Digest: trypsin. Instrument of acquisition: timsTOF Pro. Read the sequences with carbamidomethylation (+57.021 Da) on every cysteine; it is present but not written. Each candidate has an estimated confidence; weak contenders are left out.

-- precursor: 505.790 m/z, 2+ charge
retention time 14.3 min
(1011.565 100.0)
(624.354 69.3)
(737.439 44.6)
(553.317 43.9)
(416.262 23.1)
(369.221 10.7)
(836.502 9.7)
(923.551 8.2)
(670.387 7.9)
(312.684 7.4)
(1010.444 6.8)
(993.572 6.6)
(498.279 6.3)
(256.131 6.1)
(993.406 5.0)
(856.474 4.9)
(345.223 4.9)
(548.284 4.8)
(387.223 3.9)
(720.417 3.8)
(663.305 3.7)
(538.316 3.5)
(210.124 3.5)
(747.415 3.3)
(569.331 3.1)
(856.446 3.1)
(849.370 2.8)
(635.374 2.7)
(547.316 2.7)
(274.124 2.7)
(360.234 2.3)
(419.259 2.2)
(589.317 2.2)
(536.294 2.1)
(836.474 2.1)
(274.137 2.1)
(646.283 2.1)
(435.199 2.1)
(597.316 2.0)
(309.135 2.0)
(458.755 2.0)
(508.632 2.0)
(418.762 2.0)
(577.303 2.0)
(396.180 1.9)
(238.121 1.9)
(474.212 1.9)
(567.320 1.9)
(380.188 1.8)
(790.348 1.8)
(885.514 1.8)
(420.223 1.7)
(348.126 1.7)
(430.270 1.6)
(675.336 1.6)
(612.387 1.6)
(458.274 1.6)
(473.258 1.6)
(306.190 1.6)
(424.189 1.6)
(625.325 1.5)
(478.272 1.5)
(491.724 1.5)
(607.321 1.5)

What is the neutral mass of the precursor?
1009.565 Da, from (m/z − 1.00728) × 2.

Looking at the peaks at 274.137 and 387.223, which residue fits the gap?
The peaks are 113.086 apart, matching leucine or isoleucine (L/I) with residue mass 113.084.

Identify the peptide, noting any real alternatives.
SSVLAHAGLR
Est. probability: 0.99

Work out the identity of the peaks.
345.223 → y3 +GLR
416.262 → y4 +A
553.317 → y5 +H
624.354 → y6 +A
312.684 → y6++
737.439 → y7 +L
369.221 → y7++
836.502 → y8 +V
418.762 → y8++
923.551 → y9 +S
274.137 → b3 +SSV
387.223 → b4 +L
836.474 → b9
536.294 → y5-NH3
607.321 → y6-NH3
720.417 → y7-NH3
256.131 → b3-H2O
577.303 → b6-H2O

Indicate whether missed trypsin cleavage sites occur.
Missed sites: 0.

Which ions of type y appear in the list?
y3, y4, y5, y6, y7, y8 and y9.

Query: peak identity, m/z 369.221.
At m/z 369.221 the ion is y7++, which denotes the last 7 residues (LAHAGLR), charge 2+.

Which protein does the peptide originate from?
MotA/TolQ/ExbB proton channel (Amuc_0287, B2UMS3), residues 75 to 84.